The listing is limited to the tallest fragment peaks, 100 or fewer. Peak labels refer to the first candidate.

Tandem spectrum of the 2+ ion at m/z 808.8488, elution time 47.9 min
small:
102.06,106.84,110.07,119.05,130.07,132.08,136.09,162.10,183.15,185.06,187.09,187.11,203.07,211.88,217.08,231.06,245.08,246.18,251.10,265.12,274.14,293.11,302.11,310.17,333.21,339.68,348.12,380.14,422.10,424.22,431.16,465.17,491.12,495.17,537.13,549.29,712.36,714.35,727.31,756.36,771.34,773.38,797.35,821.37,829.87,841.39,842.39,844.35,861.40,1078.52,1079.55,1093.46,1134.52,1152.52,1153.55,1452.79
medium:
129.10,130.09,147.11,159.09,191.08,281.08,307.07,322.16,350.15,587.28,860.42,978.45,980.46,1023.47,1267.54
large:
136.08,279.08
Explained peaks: 147.11 [y1 +K] | 310.17 [y2 +Y] | 424.22 [y3 +N] | 587.28 [y4 +Y] | 773.38 [y5 +K(cm)] | 860.42 [y6 +S] | 1023.47 [y7 +Y] | 1152.52 [y8 +E] | 1267.54 [y9 +D] | 727.31 [y10^2+ +W] | 350.15 [b2 +YW] | 465.17 [b3 +D] | 129.10 [y1-H2O] | 130.09 [y1-NH3] | 756.36 [y5-NH3] | 842.39 [y6-H2O] | 1134.52 [y8-H2O] | 322.16 [a2] | 217.08 [int. DE-CO] | 245.08 [int. DE] | 251.10 [int. YS] | 265.12 [int. EY-CO] | 274.14 [int. SK(cm)] | 293.11 [int. EY] | 302.11 [int. WD] | 380.14 [int. EYS] | 495.17 [int. DEYS] | 102.06 [immonium E] | 136.08 [immonium Y] | 159.09 [immonium W]
First choice: YWDEYSK(cm)YNYK
Estimated probability: 0.75
Measured neutral mass: 1615.683 Da

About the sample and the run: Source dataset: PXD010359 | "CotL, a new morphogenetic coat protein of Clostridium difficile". Taxon: Clostridioides difficile 630. Experimental condition: strain: 630; material: spores; extract: total spore proteins, urea 8 M. The sample was digested using trypsin. The mass spectrometer used was Q Exactive HF, with HCD as the fragmentation method.